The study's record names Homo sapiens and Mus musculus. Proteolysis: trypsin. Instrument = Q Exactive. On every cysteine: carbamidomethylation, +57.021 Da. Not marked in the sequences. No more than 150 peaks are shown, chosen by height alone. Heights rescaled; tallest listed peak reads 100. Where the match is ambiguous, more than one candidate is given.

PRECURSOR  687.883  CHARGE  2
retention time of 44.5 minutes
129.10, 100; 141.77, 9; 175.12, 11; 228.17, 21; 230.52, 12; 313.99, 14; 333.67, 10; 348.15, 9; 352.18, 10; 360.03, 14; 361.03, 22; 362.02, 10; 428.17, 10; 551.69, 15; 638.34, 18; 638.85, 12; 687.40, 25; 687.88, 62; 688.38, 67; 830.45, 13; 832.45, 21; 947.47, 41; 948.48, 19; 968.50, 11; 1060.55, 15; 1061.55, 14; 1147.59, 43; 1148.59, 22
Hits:
1) VKSLN[Deamidated]DITAKER - high, 98%
Modifications: deamidation on N5
Molecular formula: C58H103N17O21
Monoisotopic mass: 1373.7514 Da
Bond coverage: 6 of 11
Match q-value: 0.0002
Protein match: ATP synthase peripheral stalk subunit OSCP, mitochondrial (ATP5PO, P48047)
Residues: 89-100
Species: Homo sapiens
Precursor neutral mass: 1373.751 Da
Assignments:
175.12	y1
228.17	b2
638.34	y11²⁺
638.85	y11²⁺+i
687.88	prec²⁺
688.38	prec²⁺+i
832.45	y7
947.47	y8
948.48	y8+i
1060.55	y9
1061.55	y9+i
1147.59	y10
1148.59	y10+i